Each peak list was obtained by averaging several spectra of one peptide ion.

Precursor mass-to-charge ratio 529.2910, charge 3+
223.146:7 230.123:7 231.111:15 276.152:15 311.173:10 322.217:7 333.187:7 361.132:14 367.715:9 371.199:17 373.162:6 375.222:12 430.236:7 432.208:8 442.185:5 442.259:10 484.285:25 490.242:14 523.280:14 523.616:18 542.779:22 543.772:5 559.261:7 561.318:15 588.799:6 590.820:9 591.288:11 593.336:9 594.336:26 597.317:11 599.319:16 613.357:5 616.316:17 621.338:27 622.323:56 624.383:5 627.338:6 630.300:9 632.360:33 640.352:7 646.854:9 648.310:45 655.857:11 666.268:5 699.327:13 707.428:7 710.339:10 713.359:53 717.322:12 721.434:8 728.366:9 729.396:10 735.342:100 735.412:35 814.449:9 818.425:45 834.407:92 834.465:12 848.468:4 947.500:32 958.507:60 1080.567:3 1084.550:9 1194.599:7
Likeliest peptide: QFLLHIVSGTDVEK
Confidence in the match: high, 99%
Alternatives: none
Share of listed intensity explained: 60%
Labelled peaks: y2+ 276.152, b5-H2O++ 311.173, SGTD internal 361.132, b6-H2O++ 367.715, b3-H2O+ 371.199, GTDV internal 373.162, y3+ 375.222, b4-H2O+ 484.285, y4+ 490.242, precursor-H2O+++ 523.280, precursor-NH3+++ 523.616, y10++ 542.779, y5+ 591.288, b11-H2O++ 597.317, y11++ 599.319, b5-H2O+ 621.338, b5-NH3+ 622.323, y6-H2O+ 630.300, b12-H2O++ 646.854, y6+ 648.310, b12++ 655.857, y7-H2O+ 717.322, y13++ 729.396, y7+ 735.342, b6-NH3+ 735.412, y8+ 834.407, b7-NH3+ 834.465, y9+ 947.500, y10+ 1084.550, b11-NH3+ 1194.599

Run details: Sample origin: Zea mays. The fragments were produced by CID.